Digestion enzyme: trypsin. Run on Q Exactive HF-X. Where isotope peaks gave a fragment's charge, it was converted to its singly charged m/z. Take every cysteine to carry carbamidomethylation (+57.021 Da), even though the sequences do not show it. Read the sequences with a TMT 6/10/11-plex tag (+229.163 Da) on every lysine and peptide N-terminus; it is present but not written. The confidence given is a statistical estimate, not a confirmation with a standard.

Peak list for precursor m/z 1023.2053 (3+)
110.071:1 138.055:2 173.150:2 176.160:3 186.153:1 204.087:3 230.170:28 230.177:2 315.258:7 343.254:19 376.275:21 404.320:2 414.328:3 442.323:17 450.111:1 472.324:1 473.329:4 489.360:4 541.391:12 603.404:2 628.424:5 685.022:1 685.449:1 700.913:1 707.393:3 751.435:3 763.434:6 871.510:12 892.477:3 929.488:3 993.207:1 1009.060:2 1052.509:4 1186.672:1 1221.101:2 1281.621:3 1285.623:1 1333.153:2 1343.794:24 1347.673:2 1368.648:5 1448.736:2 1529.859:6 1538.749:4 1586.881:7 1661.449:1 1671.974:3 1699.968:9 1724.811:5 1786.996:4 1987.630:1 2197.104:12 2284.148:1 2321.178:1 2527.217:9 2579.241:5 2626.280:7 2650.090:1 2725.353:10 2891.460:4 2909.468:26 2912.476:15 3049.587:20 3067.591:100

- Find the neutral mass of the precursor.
  Subtract 1.00728 from the m/z and multiply the result by 3: 3066.594 Da.

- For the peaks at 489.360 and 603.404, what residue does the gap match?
  Difference 114.044, in line with asparagine (N) (residue mass 114.043).

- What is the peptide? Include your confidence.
  1) LVVSGADKDGEGLSTQCECNIK (confidence 0.99)

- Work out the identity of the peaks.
  230.17 whole tag | 315.26 a1 | 343.25 b1 | 376.28 y1 | 414.33 a2 | 442.32 b2 | 450.11 int(CEC) | 489.36 y2 | 541.39 b3 | 603.40 y3 | 628.42 b4 | 685.45 b5 | 700.91 b10++ | 763.43 y4 | 871.51 b7 | 892.48 y5 | 1052.51 y6 | 1281.62 y8 | 1343.79 b9 | 1368.65 y9 | 1529.86 b11 | 1538.75 y11 | 1586.88 b12 | 1671.97 a13 | 1699.97 b13 | 1724.81 y13 | 1787.00 b14 | 2197.10 y15 | 2527.22 y19 | 2579.24 b20 | 2626.28 y20 | 2725.35 y21 | 3067.59 prec